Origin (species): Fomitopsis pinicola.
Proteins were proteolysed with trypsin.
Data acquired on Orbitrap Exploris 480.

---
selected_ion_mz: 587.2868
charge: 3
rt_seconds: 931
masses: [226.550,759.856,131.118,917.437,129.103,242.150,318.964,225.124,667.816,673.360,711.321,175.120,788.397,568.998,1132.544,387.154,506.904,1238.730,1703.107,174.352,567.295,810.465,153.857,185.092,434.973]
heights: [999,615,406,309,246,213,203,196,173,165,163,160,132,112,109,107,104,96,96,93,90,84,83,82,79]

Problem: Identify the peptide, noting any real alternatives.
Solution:
1. LQPSSDSKEDAEVQAR - 99%

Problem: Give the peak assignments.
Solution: y1 at 175.12, int PS at 185.09, b2-NH3 at 225.12, b2 at 242.15, int PSSD at 387.15, y14³⁺ at 506.90, y12²⁺ at 667.82, y6 at 673.36, y13²⁺ at 711.32, y14²⁺ at 759.86, y7 at 788.40, y8 at 917.44, y10 at 1132.54